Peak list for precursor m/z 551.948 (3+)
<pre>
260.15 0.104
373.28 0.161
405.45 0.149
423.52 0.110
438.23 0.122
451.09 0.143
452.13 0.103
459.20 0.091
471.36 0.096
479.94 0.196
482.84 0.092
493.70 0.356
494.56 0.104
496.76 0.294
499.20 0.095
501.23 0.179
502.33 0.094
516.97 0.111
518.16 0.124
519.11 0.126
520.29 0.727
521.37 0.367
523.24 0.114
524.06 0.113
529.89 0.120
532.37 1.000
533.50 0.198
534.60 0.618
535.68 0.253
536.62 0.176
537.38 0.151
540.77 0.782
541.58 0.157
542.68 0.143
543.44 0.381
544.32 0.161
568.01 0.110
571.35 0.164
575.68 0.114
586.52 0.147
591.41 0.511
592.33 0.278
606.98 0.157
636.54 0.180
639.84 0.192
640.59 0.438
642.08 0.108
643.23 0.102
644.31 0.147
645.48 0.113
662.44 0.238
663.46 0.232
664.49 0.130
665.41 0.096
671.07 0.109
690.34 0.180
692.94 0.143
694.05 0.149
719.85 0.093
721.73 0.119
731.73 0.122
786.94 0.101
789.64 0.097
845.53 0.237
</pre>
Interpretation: C[Carbamidomethyl]DLKDGGVFAAFTPR (confidence 99%)
Monoisotopic mass: 1652.7981 Da
Bonds covered: 5 of 14
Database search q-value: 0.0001
Order taken from the database: C1-V8, T13-R15
Annotation: y3 +TPR at 373.28, y4 +F at 520.29, y5 +A at 591.41, y6 +A at 662.44, y7^2+ +F at 405.45, b8 at 845.53, b8^2+ at 423.52, b9^2+ +F at 496.76, b10^2+ +A at 532.37, b11^2+ +A at 568.01

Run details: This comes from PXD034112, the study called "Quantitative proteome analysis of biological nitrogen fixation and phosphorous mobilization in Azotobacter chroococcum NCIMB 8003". Conditions of this sample: organism: Azotobacter chroococcum; strain: NCIMB 8003; material: cells. Digested with trypsin. MS/MS on Orbitrap Fusion, fragmentation by CID. MS2 resolution: low (0.5 m/z tolerance).